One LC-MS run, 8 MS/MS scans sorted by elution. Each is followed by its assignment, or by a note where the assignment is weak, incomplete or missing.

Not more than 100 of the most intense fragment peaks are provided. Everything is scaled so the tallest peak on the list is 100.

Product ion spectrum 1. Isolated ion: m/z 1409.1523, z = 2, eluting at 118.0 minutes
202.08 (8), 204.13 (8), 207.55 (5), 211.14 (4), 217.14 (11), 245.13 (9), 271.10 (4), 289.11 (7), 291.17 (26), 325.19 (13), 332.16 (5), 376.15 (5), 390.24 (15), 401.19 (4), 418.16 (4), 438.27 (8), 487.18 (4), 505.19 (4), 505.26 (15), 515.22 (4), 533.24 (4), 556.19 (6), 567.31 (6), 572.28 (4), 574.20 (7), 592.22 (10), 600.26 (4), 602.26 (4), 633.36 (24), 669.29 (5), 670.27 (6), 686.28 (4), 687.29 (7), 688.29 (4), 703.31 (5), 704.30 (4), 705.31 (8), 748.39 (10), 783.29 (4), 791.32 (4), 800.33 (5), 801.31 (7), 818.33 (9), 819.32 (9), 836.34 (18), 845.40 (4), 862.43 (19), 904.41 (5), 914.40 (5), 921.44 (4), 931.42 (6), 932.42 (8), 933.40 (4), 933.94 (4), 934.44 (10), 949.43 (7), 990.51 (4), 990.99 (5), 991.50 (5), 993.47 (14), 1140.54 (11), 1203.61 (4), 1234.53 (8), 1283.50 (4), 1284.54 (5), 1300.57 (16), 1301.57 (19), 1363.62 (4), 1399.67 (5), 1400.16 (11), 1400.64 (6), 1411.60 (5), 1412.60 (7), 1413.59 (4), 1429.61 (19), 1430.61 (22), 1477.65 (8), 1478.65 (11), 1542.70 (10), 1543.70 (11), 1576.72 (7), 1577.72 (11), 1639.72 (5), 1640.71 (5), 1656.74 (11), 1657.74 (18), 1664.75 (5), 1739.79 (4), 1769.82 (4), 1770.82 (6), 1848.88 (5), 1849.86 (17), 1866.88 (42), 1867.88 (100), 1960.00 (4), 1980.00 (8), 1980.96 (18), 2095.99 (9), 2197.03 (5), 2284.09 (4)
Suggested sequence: LMSSNSTDLPLN[Deamidated]IEC[Carbamidomethyl]FMNDKDVSGK at M+1
Probability: 65%
Not ruled out: LMSSNSTDLPLNIEC[Carbamidomethyl]FMNDKDVSGK at M+2, 25%
Fragment ions (best match):
- y2, 204.13
- y3, 291.17
- y4, 390.24
- y5, 505.26
- y6, 633.36
- y7, 748.39
- y8, 862.43
- y9, 993.47
- y10, 1140.54
- y11, 1300.57
- y12, 1429.61
- y13, 1542.70
- y14, 1657.74
- y15, 1770.82
- y16, 1867.88
- y16++, 934.44
- y17, 1980.96
- y17++, 990.99
- y18, 2095.99
- y19, 2197.03
- y20, 2284.09
- b2, 245.13
- b3, 332.16
- b5, 533.24
- b8, 836.34
- b9, 949.43
- y8-NH3, 845.40
- y12-H2O, 1411.60
- y12-NH3, 1412.60
- y14-H2O, 1639.72
- y14-NH3, 1640.71
- y16-H2O, 1849.86
- y22-NH3++, 1234.53
- b4-H2O, 401.19
- b5-H2O, 515.22
- b6-H2O, 602.26
- b7-H2O, 703.31
- b7-NH3, 704.30
- b8-H2O, 818.33
- b8-NH3, 819.32
- b9-H2O, 931.42
- b9-NH3, 932.42
- a2, 217.14
- a9, 921.44
- precursor-NH3++, 1400.16
- internal SN, 202.08
- internal LP, 211.14
- internal SSN-H2O, 271.10
- internal SSN, 289.11
- internal SSNS, 376.15
- internal NSTD, 418.16
- y11 M+1, 1301.57
- y12 M+1, 1430.61
- y13 M+1, 1543.70

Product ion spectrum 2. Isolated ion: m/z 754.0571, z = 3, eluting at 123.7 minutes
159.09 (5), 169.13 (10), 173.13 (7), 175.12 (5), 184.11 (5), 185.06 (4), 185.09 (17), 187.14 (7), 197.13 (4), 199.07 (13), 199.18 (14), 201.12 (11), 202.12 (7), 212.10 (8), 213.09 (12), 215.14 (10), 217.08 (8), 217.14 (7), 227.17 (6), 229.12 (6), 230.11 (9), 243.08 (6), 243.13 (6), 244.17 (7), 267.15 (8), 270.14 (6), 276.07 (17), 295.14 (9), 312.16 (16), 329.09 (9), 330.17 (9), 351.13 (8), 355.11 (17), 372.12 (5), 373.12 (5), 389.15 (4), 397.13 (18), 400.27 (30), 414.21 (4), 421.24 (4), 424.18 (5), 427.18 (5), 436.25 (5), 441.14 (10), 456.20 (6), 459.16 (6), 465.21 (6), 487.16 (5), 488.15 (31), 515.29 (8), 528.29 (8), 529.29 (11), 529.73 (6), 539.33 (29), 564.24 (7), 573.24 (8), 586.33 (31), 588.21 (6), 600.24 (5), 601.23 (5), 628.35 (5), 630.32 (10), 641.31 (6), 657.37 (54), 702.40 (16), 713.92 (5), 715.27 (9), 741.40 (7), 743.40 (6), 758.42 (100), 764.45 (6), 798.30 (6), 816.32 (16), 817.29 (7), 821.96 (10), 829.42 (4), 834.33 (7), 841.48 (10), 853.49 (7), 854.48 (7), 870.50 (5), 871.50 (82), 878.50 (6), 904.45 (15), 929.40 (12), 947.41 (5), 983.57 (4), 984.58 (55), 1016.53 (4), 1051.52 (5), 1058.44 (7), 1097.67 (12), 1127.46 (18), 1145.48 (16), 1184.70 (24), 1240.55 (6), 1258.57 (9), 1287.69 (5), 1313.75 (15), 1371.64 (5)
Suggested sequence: QTC[Carbamidomethyl]DLDTLESLLLTAADRPK
Probability: 99%
Fragment ions:
- y2, 244.17
- y3, 400.27
- y4, 515.29
- y5, 586.33
- y6, 657.37
- y7, 758.42
- y8, 871.50
- y8++, 436.25
- y9, 984.58
- y10, 1097.67
- y11, 1184.70
- y12, 1313.75
- y13++, 713.92
- y14++, 764.45
- y15++, 821.96
- y16++, 878.50
- b2, 230.11
- b7, 834.33
- b8, 947.41
- y7-NH3, 741.40
- y8-H2O, 853.49
- y8-NH3, 854.48
- b2-H2O, 212.10
- b2-NH3, 213.09
- b3-NH3, 373.12
- b4-H2O, 487.16
- b4-NH3, 488.15
- b5-H2O, 600.24
- b5-NH3, 601.23
- b6-H2O, 715.27
- b7-H2O, 816.32
- b8-H2O, 929.40
- b9-H2O, 1058.44
- b10-H2O, 1145.48
- b11-H2O, 1258.57
- b12-H2O, 1371.64
- a2, 202.12
- internal SL-CO, 173.13
- internal TL-CO, 187.14
- internal TL-H2O, 197.13
- internal DT-H2O, 199.07
- internal LL-CO, 199.18
- internal SL, 201.12
- internal TL, 215.14
- internal DT, 217.08
- internal LL, 227.17
- internal DL, 229.12
- internal LE, 243.13
- internal C[Carbamidomethyl]D, 276.07
- internal LDT-H2O, 312.16
- internal LDT, 330.17
- internal C[Carbamidomethyl]DL, 389.15
- internal AADR, 414.21

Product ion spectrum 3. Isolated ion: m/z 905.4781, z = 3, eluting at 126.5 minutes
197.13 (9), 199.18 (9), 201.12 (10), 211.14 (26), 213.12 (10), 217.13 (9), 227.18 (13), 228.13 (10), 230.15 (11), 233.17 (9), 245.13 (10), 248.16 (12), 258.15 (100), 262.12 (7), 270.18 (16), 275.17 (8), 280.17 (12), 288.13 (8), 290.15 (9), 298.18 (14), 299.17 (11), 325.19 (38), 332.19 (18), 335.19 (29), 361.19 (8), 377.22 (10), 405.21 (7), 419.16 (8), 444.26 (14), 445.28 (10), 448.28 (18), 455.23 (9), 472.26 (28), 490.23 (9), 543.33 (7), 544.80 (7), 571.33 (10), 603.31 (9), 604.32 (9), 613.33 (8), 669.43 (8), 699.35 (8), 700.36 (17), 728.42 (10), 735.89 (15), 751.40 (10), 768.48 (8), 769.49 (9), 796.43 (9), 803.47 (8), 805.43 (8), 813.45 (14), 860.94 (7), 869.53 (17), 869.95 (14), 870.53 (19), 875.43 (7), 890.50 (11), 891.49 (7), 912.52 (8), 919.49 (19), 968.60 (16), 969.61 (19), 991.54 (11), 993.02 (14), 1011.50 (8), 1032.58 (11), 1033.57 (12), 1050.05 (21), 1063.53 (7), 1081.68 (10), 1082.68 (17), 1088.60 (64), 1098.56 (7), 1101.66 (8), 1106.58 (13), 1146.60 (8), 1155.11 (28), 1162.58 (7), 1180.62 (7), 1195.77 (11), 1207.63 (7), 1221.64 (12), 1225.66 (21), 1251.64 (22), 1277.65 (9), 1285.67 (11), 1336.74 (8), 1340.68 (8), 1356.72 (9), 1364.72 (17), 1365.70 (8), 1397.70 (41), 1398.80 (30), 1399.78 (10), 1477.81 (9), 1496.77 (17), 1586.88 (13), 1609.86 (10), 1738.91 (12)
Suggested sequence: SGIFPLNFVELVGDHPTSGANILSTK at M+1
Probability: 99%
Fragment ions:
- y2, 248.16
- y3, 335.19
- y4, 448.28
- y8, 803.47
- y9, 890.50
- y10, 991.54
- y11, 1088.60
- y11++, 544.80
- y12, 1225.66
- y12++, 613.33
- y13, 1340.68
- y14, 1397.70
- y14++, 699.35
- y15, 1496.77
- y16, 1609.86
- y16++, 805.43
- y17, 1738.91
- y17++, 869.95
- y18++, 919.49
- y19++, 993.02
- y20++, 1050.05
- y21++, 1106.58
- y22++, 1155.11
- b3, 258.15
- b4, 405.21
- y12-H2O++, 604.32
- y16-H2O++, 796.43
- y17-H2O++, 860.94
- y22-NH3++, 1146.60
- b13-NH3, 1356.72
- b20-NH3++, 1011.50
- a3, 230.15
- a4, 377.22
- internal IL-CO, 199.18
- internal LS, 201.12
- internal PL, 211.14
- internal FP-CO, 217.13
- internal IL, 227.18
- internal LN, 228.13
- internal FP, 245.13
- internal NF, 262.12
- internal LVG, 270.18
- internal ANI, 299.17
- internal PLN, 325.19
- internal NFV, 361.19
- internal FPLN, 472.26
- internal NFVE, 490.23
- internal PLNFV, 571.33
- internal PLNFVE, 700.36

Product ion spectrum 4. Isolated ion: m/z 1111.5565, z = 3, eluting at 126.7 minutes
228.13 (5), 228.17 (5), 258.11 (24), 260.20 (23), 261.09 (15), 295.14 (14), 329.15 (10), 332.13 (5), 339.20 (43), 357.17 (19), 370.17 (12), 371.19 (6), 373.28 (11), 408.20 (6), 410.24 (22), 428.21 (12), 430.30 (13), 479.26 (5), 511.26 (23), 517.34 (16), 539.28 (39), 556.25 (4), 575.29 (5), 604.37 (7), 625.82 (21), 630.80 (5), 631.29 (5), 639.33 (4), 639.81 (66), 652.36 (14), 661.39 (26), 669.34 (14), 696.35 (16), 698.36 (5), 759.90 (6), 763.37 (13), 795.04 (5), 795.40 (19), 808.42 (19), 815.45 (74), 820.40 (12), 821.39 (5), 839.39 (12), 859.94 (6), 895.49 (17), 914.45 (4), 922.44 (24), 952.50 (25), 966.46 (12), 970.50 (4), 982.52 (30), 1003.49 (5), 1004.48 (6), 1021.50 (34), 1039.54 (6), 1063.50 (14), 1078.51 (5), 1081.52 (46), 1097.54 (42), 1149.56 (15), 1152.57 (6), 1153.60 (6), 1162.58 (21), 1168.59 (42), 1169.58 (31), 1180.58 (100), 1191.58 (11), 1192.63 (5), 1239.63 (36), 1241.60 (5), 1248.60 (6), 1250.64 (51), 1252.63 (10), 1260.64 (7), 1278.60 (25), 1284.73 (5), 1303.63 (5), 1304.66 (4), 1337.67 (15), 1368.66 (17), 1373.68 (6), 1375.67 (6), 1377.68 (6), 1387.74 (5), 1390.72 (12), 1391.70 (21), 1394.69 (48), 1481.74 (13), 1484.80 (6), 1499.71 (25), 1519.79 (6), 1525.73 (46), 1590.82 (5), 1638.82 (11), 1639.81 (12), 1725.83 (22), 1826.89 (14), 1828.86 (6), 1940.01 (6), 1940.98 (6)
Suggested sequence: SPQGPGGGGINVQEILTSIMGSPNSHPSEELLK at M+2
Probability: 90%
Fragment ions:
- y2, 260.20
- y3, 373.28
- y7, 815.45
- y8, 952.50
- y9, 1039.54
- y11, 1250.64
- y11++, 625.82
- y12, 1337.67
- y12++, 669.34
- y13, 1394.69
- y14, 1525.73
- y14++, 763.37
- y15, 1638.82
- y16, 1725.83
- y17, 1826.89
- y18, 1940.01
- y18++, 970.50
- b4, 370.17
- b11, 922.44
- b12, 1021.50
- b13, 1149.56
- b14, 1278.60
- b15, 1391.70
- y13-NH3, 1377.68
- b3-H2O, 295.14
- b12-H2O, 1003.49
- b12-NH3, 1004.48
- b15-H2O, 1373.68
- internal GGI, 228.13
- internal VQE, 357.17

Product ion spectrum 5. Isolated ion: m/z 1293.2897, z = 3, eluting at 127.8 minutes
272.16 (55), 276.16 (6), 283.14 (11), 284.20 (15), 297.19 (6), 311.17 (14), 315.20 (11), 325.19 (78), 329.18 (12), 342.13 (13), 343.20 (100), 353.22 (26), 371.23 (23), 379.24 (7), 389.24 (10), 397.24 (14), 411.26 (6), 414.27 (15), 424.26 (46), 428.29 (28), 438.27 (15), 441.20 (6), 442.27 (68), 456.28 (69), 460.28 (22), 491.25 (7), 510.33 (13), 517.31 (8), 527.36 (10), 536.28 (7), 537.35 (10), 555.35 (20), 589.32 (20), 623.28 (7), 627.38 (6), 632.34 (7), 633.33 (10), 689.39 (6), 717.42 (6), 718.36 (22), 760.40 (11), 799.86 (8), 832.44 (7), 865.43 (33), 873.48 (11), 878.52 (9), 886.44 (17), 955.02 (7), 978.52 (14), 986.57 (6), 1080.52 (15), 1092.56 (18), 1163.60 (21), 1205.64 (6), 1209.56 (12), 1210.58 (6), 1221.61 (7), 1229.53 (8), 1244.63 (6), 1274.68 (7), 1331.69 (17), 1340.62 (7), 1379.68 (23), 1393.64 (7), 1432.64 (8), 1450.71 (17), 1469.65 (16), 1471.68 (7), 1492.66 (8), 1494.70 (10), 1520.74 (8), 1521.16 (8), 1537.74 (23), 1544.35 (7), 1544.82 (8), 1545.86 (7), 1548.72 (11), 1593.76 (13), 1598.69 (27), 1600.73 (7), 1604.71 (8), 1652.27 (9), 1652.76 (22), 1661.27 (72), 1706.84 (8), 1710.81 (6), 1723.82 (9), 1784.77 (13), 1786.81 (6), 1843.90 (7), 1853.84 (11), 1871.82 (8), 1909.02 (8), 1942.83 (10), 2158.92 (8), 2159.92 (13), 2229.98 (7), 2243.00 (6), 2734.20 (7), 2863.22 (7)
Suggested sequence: AISALVPQGGPVLC[Carbamidomethyl]RDEMEEWSASEANLFEEALEK at M+2
Probability: 99%
Fragment ions:
- y2, 276.16
- y3, 389.24
- y4, 460.28
- y5, 589.32
- y6, 718.36
- y7, 865.43
- y8, 978.52
- y9, 1092.56
- y10, 1163.60
- y12, 1379.68
- y13, 1450.71
- y14, 1537.74
- y15, 1723.82
- y27++, 1548.72
- y29++, 1661.27
- y30++, 1710.81
- b3, 272.16
- b4, 343.20
- b5, 456.28
- b6, 555.35
- y3-H2O, 371.23
- y4-H2O, 442.27
- y29-H2O++, 1652.27
- b4-H2O, 325.19
- b5-H2O, 438.27
- b6-H2O, 537.35
- a4, 315.20
- a5, 428.29
- a6, 527.36
- internal PQG, 283.14
- internal ALV, 284.20
- internal GGPV, 311.17
- internal PQGGPV, 536.28
- y29-H2O++ M+1, 1652.76

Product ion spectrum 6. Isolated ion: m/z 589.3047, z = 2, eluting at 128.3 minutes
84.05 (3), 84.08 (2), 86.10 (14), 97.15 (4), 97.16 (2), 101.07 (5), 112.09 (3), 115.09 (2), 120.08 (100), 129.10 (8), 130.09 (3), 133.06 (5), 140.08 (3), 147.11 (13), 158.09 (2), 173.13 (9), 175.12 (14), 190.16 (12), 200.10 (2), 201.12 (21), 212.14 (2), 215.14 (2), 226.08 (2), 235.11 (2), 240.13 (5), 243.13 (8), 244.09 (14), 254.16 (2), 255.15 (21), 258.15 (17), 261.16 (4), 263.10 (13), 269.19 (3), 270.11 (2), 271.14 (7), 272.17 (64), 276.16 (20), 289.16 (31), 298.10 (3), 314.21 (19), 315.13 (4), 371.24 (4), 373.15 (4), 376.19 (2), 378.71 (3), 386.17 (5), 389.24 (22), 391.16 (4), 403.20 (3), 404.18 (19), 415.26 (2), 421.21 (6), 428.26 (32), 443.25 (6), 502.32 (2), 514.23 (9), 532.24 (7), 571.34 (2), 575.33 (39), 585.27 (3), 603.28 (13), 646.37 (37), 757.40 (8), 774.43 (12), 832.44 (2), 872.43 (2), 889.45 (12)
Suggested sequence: [Formyl]-LFDQAFGVPR
Probability: 85%
Fragment ions:
- y1, 175.12
- y2, 272.17
- y3, 371.24
- y4, 428.26
- y5, 575.33
- y6, 646.37
- y7, 774.43
- y8, 889.45
- b2, 289.16
- b3, 404.18
- b4, 532.24
- b5, 603.28
- y1-NH3, 158.09
- y2-H2O, 254.16
- y2-NH3, 255.15
- y7-NH3, 757.40
- y8-NH3, 872.43
- b2-H2O, 271.14
- b3-H2O, 386.17
- b4-H2O, 514.23
- b5-H2O, 585.27
- a2, 261.16
- a3, 376.19
- internal QA, 200.10
- internal FD-CO, 235.11
- internal DQ, 244.09
- internal FD, 263.10
- internal DQA, 315.13
- internal FDQ, 391.16
- Q-NH3 immonium, 84.05
- L/I immonium, 86.10
- Q immonium, 101.07
- R-NH3 immonium, 112.09
- F immonium, 120.08

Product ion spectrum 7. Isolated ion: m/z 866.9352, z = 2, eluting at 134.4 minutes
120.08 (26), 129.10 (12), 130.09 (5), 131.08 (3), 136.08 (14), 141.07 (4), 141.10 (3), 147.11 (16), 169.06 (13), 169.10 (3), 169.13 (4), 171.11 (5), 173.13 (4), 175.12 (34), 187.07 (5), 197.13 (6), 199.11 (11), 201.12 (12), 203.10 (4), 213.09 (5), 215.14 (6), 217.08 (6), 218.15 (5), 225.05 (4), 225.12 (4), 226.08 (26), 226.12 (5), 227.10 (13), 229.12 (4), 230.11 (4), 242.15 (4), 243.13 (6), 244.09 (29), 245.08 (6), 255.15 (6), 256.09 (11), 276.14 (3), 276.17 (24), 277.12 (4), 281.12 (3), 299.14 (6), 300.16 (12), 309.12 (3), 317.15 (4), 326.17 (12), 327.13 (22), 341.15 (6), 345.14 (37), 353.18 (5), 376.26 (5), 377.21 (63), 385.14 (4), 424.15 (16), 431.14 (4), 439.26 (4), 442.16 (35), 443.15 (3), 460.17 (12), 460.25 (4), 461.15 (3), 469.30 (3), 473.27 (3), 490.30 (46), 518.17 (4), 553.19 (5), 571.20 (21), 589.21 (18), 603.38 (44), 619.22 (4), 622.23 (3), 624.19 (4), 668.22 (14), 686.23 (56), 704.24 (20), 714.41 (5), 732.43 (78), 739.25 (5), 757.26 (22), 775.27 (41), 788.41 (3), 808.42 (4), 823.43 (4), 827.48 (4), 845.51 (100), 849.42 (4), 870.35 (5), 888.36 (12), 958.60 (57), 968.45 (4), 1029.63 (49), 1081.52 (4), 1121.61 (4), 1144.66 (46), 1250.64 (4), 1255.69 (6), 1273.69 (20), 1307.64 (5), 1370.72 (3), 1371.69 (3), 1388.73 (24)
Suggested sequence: [Formyl]-GTGTDEDALIEILTTR
Probability: 90%
Fragment ions:
- y1, 175.12
- y2, 276.17
- y3, 377.21
- y4, 490.30
- y5, 603.38
- y6, 732.43
- y7, 845.51
- y8, 958.60
- y9, 1029.63
- y10, 1144.66
- y11, 1273.69
- y12, 1388.73
- b2, 187.07
- b3, 244.09
- b4, 345.14
- b5, 460.17
- b6, 589.21
- b7, 704.24
- b8, 775.27
- b9, 888.36
- y4-NH3, 473.27
- y11-H2O, 1255.69
- y12-H2O, 1370.72
- y12-NH3, 1371.69
- b2-H2O, 169.06
- b3-H2O, 226.08
- b4-H2O, 327.13
- b5-H2O, 442.16
- b6-H2O, 571.20
- b7-H2O, 686.23
- b8-H2O, 757.26
- b9-H2O, 870.35
- a4, 317.15
- internal LT-H2O, 197.13
- internal TT, 203.10
- internal LT, 215.14
- internal TD, 217.08
- internal IE-H2O, 225.12
- internal IE, 243.13
- internal DE, 245.08
- internal DAL, 300.16
- internal DEDA, 431.14
- internal TDED, 461.15
- internal LIEI, 469.30

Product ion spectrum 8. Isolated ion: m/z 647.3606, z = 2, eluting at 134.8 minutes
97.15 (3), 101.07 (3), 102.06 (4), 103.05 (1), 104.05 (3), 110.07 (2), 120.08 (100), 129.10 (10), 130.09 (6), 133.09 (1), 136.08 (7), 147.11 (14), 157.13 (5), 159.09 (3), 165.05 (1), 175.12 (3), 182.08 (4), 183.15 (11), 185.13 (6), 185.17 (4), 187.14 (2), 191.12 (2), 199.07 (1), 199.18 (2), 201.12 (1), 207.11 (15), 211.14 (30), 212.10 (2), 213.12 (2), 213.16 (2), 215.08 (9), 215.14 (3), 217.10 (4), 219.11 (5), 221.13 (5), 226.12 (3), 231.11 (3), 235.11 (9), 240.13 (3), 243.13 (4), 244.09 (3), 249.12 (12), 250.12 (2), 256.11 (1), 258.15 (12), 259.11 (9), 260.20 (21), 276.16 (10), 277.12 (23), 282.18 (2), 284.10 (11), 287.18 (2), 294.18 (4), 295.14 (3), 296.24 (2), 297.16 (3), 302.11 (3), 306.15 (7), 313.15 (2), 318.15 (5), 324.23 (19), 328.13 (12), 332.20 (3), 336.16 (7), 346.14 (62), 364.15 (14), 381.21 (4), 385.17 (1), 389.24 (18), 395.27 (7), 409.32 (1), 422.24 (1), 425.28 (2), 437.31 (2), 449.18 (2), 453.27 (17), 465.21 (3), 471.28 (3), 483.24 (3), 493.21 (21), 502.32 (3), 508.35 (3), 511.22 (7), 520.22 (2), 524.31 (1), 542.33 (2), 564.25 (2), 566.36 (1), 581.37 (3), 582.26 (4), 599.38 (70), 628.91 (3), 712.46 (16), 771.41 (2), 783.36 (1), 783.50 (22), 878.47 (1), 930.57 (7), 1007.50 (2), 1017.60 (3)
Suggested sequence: [Formyl]-TFSFAIPLIEK
Probability: 90%
Fragment ions:
- y1, 147.11
- y2, 276.16
- y3, 389.24
- y4, 502.32
- y5, 599.38
- y6, 712.46
- y7, 783.50
- y8, 930.57
- y9, 1017.60
- b2, 277.12
- b3, 364.15
- b4, 511.22
- b5, 582.26
- y1-H2O, 129.10
- y1-NH3, 130.09
- y2-H2O, 258.15
- y5-H2O, 581.37
- b2-H2O, 259.11
- b3-H2O, 346.14
- b4-H2O, 493.21
- b5-H2O, 564.25
- a1, 102.06
- a2, 249.12
- a3, 336.16
- internal AI-CO, 157.13
- internal IP-CO, 183.15
- internal AI, 185.13
- internal FA-CO, 191.12
- internal FS-CO, 207.11
- internal IP, 211.14
- internal IE-CO, 215.14
- internal FS-H2O, 217.10
- internal FA, 219.11
- internal FS, 235.11
- internal IE, 243.13
- internal AIP, 282.18
- internal SFA, 306.15
- internal IPL, 324.23
- internal FAI, 332.20
- internal AIPL, 395.27
- internal IPLI, 437.31
- internal PLIE, 453.27
- F immonium, 120.08

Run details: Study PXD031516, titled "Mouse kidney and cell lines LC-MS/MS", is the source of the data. The sample is from Mus musculus. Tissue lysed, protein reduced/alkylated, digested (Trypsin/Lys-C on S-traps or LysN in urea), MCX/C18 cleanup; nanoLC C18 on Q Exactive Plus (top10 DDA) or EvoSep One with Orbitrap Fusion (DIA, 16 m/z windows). The sample was digested using trypsin. Precursor fragmentation: HCD.